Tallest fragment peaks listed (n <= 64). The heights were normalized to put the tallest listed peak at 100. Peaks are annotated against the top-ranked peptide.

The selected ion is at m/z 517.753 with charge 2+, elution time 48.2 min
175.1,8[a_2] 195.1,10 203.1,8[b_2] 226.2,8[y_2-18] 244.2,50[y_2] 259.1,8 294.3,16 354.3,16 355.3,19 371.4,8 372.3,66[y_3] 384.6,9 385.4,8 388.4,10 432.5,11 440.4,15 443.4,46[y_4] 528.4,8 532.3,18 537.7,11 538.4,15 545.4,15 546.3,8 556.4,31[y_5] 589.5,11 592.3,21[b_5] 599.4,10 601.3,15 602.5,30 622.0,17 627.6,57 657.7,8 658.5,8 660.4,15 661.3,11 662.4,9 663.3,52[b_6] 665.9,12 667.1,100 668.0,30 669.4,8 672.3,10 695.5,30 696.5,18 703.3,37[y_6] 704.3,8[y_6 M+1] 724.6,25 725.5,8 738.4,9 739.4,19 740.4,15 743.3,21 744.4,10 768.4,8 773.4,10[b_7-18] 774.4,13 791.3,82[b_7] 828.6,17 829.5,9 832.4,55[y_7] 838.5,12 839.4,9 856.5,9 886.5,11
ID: AMEM(ox)LAQPK, 99%
Molecular formula: C43H75N11O14S2; Monoisotopic mass: 1033.4936 Da; Explained intensity: 38%; Bond coverage: 6 of 8; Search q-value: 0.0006; Protein's organism: Bdellovibrio bacteriovorus; Precursor neutral mass: 1033.491 Da

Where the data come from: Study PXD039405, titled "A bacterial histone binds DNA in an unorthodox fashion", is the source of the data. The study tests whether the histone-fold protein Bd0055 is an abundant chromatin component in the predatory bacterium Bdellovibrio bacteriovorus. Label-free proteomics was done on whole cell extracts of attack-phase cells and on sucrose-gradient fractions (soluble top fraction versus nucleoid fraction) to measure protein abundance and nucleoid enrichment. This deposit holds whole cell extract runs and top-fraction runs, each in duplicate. The sample: organism: Bdellovibrio bacteriovorus; material: cells; extract: sucrose gradient top fraction (soluble cytosolic proteins); method: LTQ Orbitrap Velos, CID, 120 min stepped gradient. Peptides were generated by digestion with trypsin. Fragmentation method: CID. MS2 resolution: low (0.5 m/z tolerance).